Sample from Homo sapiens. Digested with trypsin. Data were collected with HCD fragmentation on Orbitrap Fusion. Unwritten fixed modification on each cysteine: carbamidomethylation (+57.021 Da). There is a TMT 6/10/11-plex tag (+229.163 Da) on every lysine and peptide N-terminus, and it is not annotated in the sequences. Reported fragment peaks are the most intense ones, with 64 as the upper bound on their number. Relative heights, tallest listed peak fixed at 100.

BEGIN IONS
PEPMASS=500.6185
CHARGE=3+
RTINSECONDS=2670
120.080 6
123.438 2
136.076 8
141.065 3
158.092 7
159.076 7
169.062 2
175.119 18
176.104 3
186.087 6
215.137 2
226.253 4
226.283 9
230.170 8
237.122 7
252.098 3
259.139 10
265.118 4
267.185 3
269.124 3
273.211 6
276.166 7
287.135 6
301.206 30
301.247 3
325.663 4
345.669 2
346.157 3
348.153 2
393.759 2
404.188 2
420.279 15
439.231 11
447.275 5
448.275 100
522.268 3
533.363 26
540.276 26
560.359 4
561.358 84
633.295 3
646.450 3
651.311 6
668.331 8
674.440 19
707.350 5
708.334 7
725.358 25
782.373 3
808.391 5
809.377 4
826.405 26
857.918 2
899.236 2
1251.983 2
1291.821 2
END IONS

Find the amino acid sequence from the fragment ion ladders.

A neutral mass of 1498.834 Da follows from the precursor at m/z 500.6185 with charge 3+.

y ions in order from the C-terminus, measured from water plus a proton (19.018):
y1 175.119: +156.101 = R
y2 276.166: +101.047 = T
y3 439.231: +163.065 = Y
y4 540.276: +101.045 = T
y5 668.331: +128.055 = Q
y6 725.358: +57.027 = G
y7 826.405: +101.047 = T
Delta (MH+ - last y): 673.44 = a gap consistent with K(+229.16) + S, after taking off the terminal +229.16

b ladder as read from the N-terminus, with a proton (1.007) as the base:
b1 301.206: +300.199 = A with the terminal +229.16
b2 448.275: +147.069 = F
b3 561.358: +113.083 = L/I
b4 674.440: +113.082 = L/I

Result: AFIITGQTYTR, 1498.835 Da (calculated). Note that the steps do not separate L from I.

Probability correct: 99%
Ions assigned:
* 120.080 = immonium F
* 136.076 = immonium Y
* 141.065 = internal-TG-H2O
* 158.092 = y1-NH3
* 159.076 = internal-TG
* 175.119 = y1
* 186.087 = internal-GQ
* 215.137 = internal-IT
* 230.170 = tag ion
* 237.122 = internal-TY-CO
* 259.139 = y2-NH3
* 265.118 = internal-TY
* 269.124 = internal-TGQ-H2O
* 273.211 = a1
* 276.166 = y2
* 287.135 = internal-TGQ
* 301.206 = b1
* 325.663 = y5-H2O++
* 420.279 = a2
* 439.231 = y3
* 448.275 = b2
* 522.268 = y4-H2O
* 533.363 = a3
* 540.276 = y4
* 561.358 = b3
* 646.450 = a4
* 651.311 = y5-NH3
* 668.331 = y5
* 674.440 = b4
* 707.350 = y6-H2O
* 708.334 = y6-NH3
* 725.358 = y6
* 808.391 = y7-H2O
* 809.377 = y7-NH3
* 826.405 = y7